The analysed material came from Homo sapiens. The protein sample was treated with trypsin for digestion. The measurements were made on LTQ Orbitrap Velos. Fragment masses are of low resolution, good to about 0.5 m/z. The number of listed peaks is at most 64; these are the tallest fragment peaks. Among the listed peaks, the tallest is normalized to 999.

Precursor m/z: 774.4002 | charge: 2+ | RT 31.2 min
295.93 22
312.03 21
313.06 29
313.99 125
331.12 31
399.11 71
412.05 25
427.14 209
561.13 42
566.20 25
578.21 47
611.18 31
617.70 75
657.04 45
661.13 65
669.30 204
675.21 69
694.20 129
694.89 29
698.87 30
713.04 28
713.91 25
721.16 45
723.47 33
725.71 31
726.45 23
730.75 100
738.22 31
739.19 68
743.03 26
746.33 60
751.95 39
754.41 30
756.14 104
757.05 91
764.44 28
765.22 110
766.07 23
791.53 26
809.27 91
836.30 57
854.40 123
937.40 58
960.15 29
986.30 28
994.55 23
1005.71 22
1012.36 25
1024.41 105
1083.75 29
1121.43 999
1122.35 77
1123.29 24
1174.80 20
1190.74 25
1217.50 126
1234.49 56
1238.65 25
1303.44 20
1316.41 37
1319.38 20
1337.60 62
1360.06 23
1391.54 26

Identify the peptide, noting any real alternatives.
PICLPSKDYAEVGR (99%)

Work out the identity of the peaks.
y3-H2O (313.06), b3 (313.99), y3 (331.12), a4 (399.11), b4 (427.14), b6 (611.18), y11++ (617.70), y12++ (669.30), y6 (694.20), b7 (739.19), precursor-H2O++ (765.22), y7 (809.27), b8-H2O (836.30), b8 (854.40), y8 (937.40), y9 (1024.41), y10 (1121.43), y10 iso1 (1122.35), b11 (1217.50), y11 (1234.49), b12 (1316.41), y12 (1337.60)

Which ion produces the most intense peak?
The peak at m/z 1121.43 comes from y10, that is, the last 10 residues (PSKDYAEVGR), charge 1+.

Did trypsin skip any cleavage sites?
1; cleavage was missed after K7.